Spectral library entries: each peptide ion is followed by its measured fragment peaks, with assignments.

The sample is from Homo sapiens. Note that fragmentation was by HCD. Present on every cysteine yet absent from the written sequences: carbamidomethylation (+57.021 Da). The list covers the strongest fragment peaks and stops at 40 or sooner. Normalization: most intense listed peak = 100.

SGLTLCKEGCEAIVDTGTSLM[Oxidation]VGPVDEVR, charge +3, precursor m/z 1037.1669
129.102 <21>
175.119 <35> y1
217.082 <14> internal DT
229.119 <16> internal EV
243.109 <18>
258.145 <16> b3
274.188 <22> y2
303.214 <18>
334.156 <13>
341.182 <28> b4-H2O
359.193 <21> b4
372.152 <14>
403.229 <38> y3
451.218 <19>
454.267 <17> b5-H2O
472.276 <18> b5
518.259 <22> y4
653.794 <17> b12(2+)
675.278 <13>
714.380 <30> y6
734.359 <16>
771.400 <100> y7
788.364 <13>
835.311 <21>
847.437 <15>
870.467 <53> y8
953.509 <31> y9-CH4SO
1017.503 <32> y9
1130.589 <21> y10
1153.626 <18> y11-CH4SO
1217.624 <16> y11
1260.667 <36>
1306.585 <23> b12
1311.697 <22> y13-CH4SO
1376.697 <14>
1419.660 <24> b13
1468.706 <13>
1473.785 <14>
1518.733 <22> b14
1527.784 <12>
Chance of being right: 99%

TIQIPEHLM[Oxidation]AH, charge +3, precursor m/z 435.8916
110.071 <7> Imm-H
129.066 <7>
142.122 <5>
143.117 <8>
156.076 <12> y1
169.133 <5>
171.149 <6>
187.144 <100> a2
196.144 <12>
197.128 <18> b2-H2O
199.107 <2>
210.949 <7>
214.154 <37> internal IQ-CO
215.138 <10> b2
224.138 <7>
242.149 <7> internal IQ
312.648 <2> y5(2+)
335.205 <2>
364.161 <2> internal PEH
374.147 <7> y3
393.696 <12> y7-CH4SO(2+)
416.689 <3> y7-H2O(2+)
425.696 <35> y7(2+)
487.231 <6> y4
505.755 <2>
537.259 <2> y9-H2O(2+)
537.755 <10> y9-NH3(2+)
560.289 <6> y5-CH4SO
624.286 <11> y5
631.320 <3>
672.401 <7>
674.347 <15>
695.315 <8> internal PEHLM[Oxidation]A
703.396 <3>
743.439 <74>
753.335 <3> y6
773.411 <11>
786.389 <18> y7-CH4SO
850.386 <33> y7
852.372 <2>
Chance of being right: 99%